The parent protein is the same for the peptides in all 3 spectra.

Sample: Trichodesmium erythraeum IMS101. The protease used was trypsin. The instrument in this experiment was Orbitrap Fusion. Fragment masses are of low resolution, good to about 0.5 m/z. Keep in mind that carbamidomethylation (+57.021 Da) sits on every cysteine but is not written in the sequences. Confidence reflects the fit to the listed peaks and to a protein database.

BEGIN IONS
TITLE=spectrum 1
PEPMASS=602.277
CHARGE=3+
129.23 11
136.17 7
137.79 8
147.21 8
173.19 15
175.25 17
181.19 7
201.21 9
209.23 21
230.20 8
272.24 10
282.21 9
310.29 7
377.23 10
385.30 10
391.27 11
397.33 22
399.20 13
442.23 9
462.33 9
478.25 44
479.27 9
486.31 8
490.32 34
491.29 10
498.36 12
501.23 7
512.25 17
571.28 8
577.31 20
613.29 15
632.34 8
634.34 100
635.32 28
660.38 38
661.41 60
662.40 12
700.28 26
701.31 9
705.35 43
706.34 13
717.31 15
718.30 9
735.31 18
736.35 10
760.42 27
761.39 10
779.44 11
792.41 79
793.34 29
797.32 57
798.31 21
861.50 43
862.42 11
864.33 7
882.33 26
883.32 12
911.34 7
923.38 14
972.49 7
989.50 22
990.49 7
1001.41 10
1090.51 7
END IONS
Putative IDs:
1. NKEEFSFMSAGVSSER | near certain
Annotated peaks: 175.25 [y1+], 391.27 [y3+], 462.33 [y9++], 478.25 [y4+], 479.27 [y4+ isotope], 498.36 [b8-H2O++], 501.23 [b4+], 577.31 [y5+], 634.34 [y6+], 635.32 [y6+ isotope], 705.35 [y7+], 706.34 [y7+ isotope], 717.31 [y13++ or b6-H2O+], 735.31 [b6+], 736.35 [b6+ isotope], 792.41 [y8+], 793.34 [y8+ isotope], 864.33 [b7-H2O+], 882.33 [b7+], 883.32 [b7+ isotope], 923.38 [y9+]

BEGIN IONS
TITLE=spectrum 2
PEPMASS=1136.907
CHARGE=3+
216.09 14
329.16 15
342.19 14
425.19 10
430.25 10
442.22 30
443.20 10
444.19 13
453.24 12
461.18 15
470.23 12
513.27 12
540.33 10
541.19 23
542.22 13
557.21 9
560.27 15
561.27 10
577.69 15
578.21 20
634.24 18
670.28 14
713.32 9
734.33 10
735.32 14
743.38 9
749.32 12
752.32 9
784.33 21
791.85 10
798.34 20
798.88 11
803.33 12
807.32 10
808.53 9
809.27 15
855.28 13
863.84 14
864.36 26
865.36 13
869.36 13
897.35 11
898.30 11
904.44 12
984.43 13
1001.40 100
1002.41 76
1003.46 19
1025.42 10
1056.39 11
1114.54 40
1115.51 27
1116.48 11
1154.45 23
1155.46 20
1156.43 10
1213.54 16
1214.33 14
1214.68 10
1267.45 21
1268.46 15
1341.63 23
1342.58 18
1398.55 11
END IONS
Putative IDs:
1. VSAPSHGIM[Oxidation]EEIMSQLIDIGAVIPTENVQDAK | near certain
Annotated peaks: 442.22 [b5+], 444.19 [y4-NH3+], 461.18 [y4+], 513.27 [b10++], 560.27 [y5+], 577.69 [b11++], 634.24 [b12++], 743.38 [b14++], 749.32 [b8+], 803.33 [y7+], 807.32 [b15++], 864.36 [b16++], 898.30 [y17++], 904.44 [y8+], 984.43 [y9-NH3+], 1001.40 [y9+], 1002.41 [y9+ isotope], 1025.42 [b10+], 1114.54 [y10+], 1115.51 [y10+ isotope], 1154.45 [b11+], 1155.46 [b11+ isotope], 1213.54 [y11+], 1267.45 [b12+], 1268.46 [b12+ isotope], 1341.63 [y13+], 1342.58 [y13+ isotope], 1398.55 [b13+]

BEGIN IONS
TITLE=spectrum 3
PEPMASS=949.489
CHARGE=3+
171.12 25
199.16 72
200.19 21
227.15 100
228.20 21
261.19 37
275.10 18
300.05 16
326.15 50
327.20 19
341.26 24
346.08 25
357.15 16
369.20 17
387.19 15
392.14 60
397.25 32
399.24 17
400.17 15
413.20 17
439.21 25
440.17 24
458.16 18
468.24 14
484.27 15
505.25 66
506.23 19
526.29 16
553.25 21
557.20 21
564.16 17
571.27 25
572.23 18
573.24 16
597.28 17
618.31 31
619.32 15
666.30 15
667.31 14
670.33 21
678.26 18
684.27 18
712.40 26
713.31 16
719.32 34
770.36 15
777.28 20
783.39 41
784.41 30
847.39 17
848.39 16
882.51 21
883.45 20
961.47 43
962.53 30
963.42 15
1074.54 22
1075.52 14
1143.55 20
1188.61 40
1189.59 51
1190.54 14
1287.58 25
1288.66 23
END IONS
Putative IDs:
1. IIVAEADAVNFACNAVNINQTIIMNK | near certain
Annotated peaks: 199.16 [a2+], 227.15 [b2+], 261.19 [y2+], 326.15 [b3+], 369.20 [a4+], 392.14 [y3+], 397.25 [b4+], 505.25 [y4+], 506.23 [y4+ isotope], 526.29 [b5+], 597.28 [b6+], 618.31 [y5+], 619.32 [y5+ isotope], 712.40 [b7+], 719.32 [y6+], 783.39 [b8+], 847.39 [y7+], 882.51 [b9+], 961.47 [y8+], 962.53 [y8+ isotope], 1074.54 [y9+], 1075.52 [y9+ isotope], 1143.55 [b11+], 1188.61 [y10+], 1287.58 [y11+], 1288.66 [y11+ isotope]

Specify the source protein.
ornithine cyclodeaminase (Tery_4659, Q10VU6).

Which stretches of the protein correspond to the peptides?
IIVAEADAVNFACNAVNINQTIIMNK (206-231), VSAPSHGIMEEIMSQLIDIGAVIPTENVQDAK (335-366), NKEEFSFMSAGVSSER (453-468).

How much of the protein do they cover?
The peptides cover 74 of the 703 residues, i.e. 11%.